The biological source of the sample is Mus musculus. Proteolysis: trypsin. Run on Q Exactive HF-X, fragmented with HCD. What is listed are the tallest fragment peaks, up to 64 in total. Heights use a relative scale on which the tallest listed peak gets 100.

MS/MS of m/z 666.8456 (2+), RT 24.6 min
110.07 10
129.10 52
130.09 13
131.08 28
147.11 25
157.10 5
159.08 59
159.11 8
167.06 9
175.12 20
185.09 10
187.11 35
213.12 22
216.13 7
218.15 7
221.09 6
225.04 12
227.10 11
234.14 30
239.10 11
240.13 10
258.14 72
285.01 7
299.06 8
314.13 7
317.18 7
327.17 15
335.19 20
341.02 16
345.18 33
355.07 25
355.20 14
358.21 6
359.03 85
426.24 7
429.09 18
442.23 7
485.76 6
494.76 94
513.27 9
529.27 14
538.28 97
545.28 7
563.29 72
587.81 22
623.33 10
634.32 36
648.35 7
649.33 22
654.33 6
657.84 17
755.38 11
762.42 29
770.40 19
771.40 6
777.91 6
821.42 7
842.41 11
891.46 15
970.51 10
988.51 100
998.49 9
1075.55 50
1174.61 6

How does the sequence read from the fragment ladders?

The precursor at m/z 666.8456 with charge 2+ has a neutral mass of 1331.677 Da.

y series, C-terminal end first, starting from the mass of water plus a proton (19.018):
y1 147.11: +128.09 = K
y2 234.14: +87.03 = S
y3 335.19: +101.05 = T
y5 563.29: +228.10 = a gap (could be D + L/I, or E + V, or M + P, or N + N, in either order)
y6 634.32: +71.03 = A
y7 762.42: +128.10 = K
y8 891.46: +129.04 = E
y9 988.51: +97.05 = P
y10 1075.55: +87.04 = S
y11 1174.61: +99.06 = V
End of the y ladder to MH+: 158.07 = a gap (could be A + S, or G + T, in either order)

b series, read from the N-terminus, beginning at a proton (1.007):
b2 159.08: +158.07 = a gap (could be A + S, or G + T, in either order)
b3 258.14: +99.06 = V
b4 345.18: +87.04 = S
b5 442.23: +97.05 = P
b 770.40: +328.17 = a stretch of undetermined residues
b 998.49: +228.09 = a gap (could be M + P, or N + N, in either order)
MH+ minus water minus the last b ion: 316.18 = a stretch of undetermined residues

Partial sequence: <gap 158.07>VSPEKA<gap 228.09>TSK.

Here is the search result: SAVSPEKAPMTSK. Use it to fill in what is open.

SA weighs 158.069, for the gap of 158.07.
PM weighs 228.093, for the gap of 228.09.
The whole peptide comes to 1331.676 Da, against 1331.677 measured.

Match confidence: 99%
Matched peaks:
| m/z | ion |
|---|---|
| 988.51 | y9+ |
| 538.28 | y10++ |
| 494.76 | y9++ |
| 258.14 | b3+ |
| 563.29 | y5+ |
| 159.08 | b2+ |
| 129.10 | y1-H2O+ |
| 1075.55 | y10+ |
| 634.32 | y6+ |
| 187.11 | internal VS |
| 345.18 | b4+ |
| 234.14 | y2+ |
| 762.42 | y7+ |
| 131.08 | a2+ |
| 147.11 | y1+ |
| 587.81 | y11++ |
| 335.19 | y3+ |
| 770.40 | b8+ |
| 657.84 | precursor-H2O++ |
| 891.46 | y8+ |
| 327.17 | b4-H2O+ |
| 355.20 | internal PEK |
| 529.27 | y10-H2O++ |
| 130.09 | y1-NH3+ |
| 227.10 | internal PE |
| 623.33 | y12++ |
| 185.09 | internal SP |
| 240.13 | b3-H2O+ |
| 970.51 | y9-H2O+ |
| 998.49 | b10+ |
| 159.11 | internal VS-CO |
| 442.23 | b5+ |
| 426.24 | internal PEKA |
| 216.13 | y2-H2O+ |
| 314.13 | internal SPE |
| 317.18 | y3-H2O+ |
| 545.28 | y5-H2O+ |
| 654.33 | internal PEKAPM |
| 485.76 | y9-H2O++ |
| 1174.61 | y11+ |
| 157.10 | internal SP-CO |